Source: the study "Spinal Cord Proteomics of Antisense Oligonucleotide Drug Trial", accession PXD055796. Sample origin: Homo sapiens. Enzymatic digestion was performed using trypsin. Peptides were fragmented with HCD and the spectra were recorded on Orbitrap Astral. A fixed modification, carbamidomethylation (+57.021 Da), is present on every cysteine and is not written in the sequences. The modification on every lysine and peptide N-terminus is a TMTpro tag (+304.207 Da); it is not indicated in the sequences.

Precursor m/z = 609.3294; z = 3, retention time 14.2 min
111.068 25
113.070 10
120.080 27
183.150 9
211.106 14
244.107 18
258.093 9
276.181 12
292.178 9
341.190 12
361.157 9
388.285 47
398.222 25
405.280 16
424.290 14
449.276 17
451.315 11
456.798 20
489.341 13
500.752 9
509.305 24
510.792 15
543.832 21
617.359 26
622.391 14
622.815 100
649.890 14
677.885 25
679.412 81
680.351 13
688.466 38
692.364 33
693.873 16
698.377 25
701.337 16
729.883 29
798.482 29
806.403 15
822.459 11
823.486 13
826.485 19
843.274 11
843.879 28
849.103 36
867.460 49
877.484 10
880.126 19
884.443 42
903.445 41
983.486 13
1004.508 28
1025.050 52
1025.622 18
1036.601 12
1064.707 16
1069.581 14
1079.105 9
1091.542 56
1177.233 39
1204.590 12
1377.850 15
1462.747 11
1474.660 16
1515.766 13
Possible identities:
  FGLGFPPCLGGPFR | 80%
  something unlisted | 20%
Neutral mass: 1824.966 Da
Peak assignments: 120.080 immonium F, 424.290 a1, 500.752 y9(2+), 509.305 b2, 622.391 b3, 679.412 b4, 798.482 a5, 806.403 y7, 826.485 b5, 903.445 y8, 983.486 y9-NH3, 1204.590 y11